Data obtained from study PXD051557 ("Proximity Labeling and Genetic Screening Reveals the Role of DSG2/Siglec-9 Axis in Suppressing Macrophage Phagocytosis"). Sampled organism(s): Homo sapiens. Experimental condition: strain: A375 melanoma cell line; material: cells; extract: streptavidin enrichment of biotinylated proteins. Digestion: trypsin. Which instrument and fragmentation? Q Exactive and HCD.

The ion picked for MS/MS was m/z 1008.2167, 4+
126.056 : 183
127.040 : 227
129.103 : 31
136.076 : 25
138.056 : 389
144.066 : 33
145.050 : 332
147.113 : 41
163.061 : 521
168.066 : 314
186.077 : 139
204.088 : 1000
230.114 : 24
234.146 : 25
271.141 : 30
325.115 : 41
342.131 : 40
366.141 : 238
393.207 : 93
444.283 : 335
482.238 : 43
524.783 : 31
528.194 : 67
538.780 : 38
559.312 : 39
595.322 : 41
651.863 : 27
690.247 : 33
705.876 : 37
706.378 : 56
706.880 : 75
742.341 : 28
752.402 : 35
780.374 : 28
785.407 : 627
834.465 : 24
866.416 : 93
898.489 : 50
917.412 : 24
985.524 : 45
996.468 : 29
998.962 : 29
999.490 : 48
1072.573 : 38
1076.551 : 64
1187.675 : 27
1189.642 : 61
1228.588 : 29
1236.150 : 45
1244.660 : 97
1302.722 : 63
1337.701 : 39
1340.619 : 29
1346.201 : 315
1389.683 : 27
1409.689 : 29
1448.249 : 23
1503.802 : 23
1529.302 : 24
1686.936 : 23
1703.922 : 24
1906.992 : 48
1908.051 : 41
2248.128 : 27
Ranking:
* GNVISSHGNPILLN[Glycan:HexNAc2Hex7]SSIPEDPSIK via the M+1 peak, probability 90%
Mods: an N-glycan of composition HexNAc2Hex7 on N14 | Molecular formula: C166H274N32O82 | Monoisotopic mass: 4027.8254 Da | Explained intensity: 66% | Bonds covered: 12 of 23 | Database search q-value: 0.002 | From protein: 5'-nucleotidase (NT5E, P21589) | Observed mass: 4028.838 Da (M+1 peak) | Stretches of unproven order: G1-V3, I4-N9, N14-S15, P18-E19, P21-I23
Peak labels:
126.056 : 183 [?]
127.040 : 227 [?]
129.103 : 31 [y1-18]
136.076 : 25 [?]
138.056 : 389 [ox HexNAc fragment]
144.066 : 33 [ox HexNAc fragment]
145.050 : 332 [?]
147.113 : 41 [y1]
163.061 : 521 [?]
168.066 : 314 [ox HexNAc-2H2O]
186.077 : 139 [ox HexNAc-H2O]
204.088 : 1000 [ox HexNAc]
230.114 : 24 [?]
234.146 : 25 [?]
271.141 : 30 [b3]
325.115 : 41 [?]
342.131 : 40 [internal PED]
366.141 : 238 [ox HexHexNAc]
393.207 : 93 [y7^2]
444.283 : 335 [y4]
482.238 : 43 [b10^2]
524.783 : 31 [?]
528.194 : 67 [ox Hex2HexNAc]
538.780 : 38 [b11^2]
559.312 : 39 [y5]
595.322 : 41 [b12^2]
651.863 : 27 [b13^2]
690.247 : 33 [?]
705.876 : 37 [?]
706.378 : 56 [?]
706.880 : 75 [?]
742.341 : 28 [?]
752.402 : 35 [b15^2]
780.374 : 28 [?]
785.407 : 627 [y7]
834.465 : 24 [?]
866.416 : 93 [b9]
898.489 : 50 [y8]
917.412 : 24 [?]
985.524 : 45 [y9]
996.468 : 29 [?]
998.962 : 29 [?]
999.490 : 48 [?]
1072.573 : 38 [?]
1076.551 : 64 [b11]
1187.675 : 27 [?]
1189.642 : 61 [b12]
1228.588 : 29 [?]
1236.150 : 45 [?]
1244.660 : 97 [Y0^2]
1302.722 : 63 [b13]
1337.701 : 39 [?]
1340.619 : 29 [?]
1346.201 : 315 [Y1^2]
1389.683 : 27 [?]
1409.689 : 29 [?]
1448.249 : 23 [?]
1503.802 : 23 [b15]
1529.302 : 24 [?]
1686.936 : 23 [?]
1703.922 : 24 [b17]
1906.992 : 48 [?]
1908.051 : 41 [?]
2248.128 : 27 [?]